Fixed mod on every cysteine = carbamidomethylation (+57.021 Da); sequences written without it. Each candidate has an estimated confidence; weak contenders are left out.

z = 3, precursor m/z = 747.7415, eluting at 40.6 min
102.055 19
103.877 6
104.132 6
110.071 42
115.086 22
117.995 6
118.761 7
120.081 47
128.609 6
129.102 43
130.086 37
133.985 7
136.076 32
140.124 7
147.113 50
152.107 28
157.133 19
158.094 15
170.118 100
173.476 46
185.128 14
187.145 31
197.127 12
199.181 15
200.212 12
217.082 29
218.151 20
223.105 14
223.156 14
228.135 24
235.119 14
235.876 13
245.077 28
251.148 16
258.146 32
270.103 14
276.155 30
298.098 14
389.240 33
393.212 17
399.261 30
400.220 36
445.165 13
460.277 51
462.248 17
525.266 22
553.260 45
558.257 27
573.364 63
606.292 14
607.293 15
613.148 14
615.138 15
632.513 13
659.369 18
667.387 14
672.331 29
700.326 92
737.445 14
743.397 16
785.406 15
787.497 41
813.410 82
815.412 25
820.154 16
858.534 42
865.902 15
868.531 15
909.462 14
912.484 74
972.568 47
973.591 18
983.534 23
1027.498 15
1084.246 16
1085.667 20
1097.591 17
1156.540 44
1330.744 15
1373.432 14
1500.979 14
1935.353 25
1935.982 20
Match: AALCHFIVDELNAK(hib)LALEK 90%
PTMs: hydroxyisobutyrylation on K14
Elemental formula: C101H165N25O30S
Calculated monoisotopic mass: 2240.1875 Da
Precursor error: +6.8 ppm
Bond coverage: 14 of 18
Source protein: Beta-soluble NSF attachment protein (Napb, P28663)
Observed mass: 2240.203 Da
Order taken from the database: A1-H5
Matched peaks: y1 at 147.113, y2 at 276.155, y3 at 389.240, y4 at 460.277, y5 at 573.364, y6 at 787.497, y7 at 858.534, y8 at 972.568, y9 at 1085.667, b5 at 553.260, b6 at 700.326, b7 at 813.410, b8 at 912.484, b9 at 1027.498, b10 at 1156.540, b17++ at 983.534, y1-H2O at 129.102, y1-NH3 at 130.086, y2-H2O at 258.146, a2 at 115.086, a5 at 525.266, a6 at 672.331, int. AL-CO at 157.133, int. AL at 185.128, int. DE-CO at 217.082, int. LN at 228.135, int. DE at 245.077, int. CH-CO at 270.103, int. CH at 298.098, int. AK(hib)L at 399.261, int. NAK(hib) at 400.220, int. CHF at 445.165, E immonium at 102.055, H immonium at 110.071, F immonium at 120.081

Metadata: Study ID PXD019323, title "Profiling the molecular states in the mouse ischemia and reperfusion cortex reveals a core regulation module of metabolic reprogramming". Organism: Mus musculus. The protease used was trypsin. Data were collected with HCD fragmentation on Q Exactive Plus.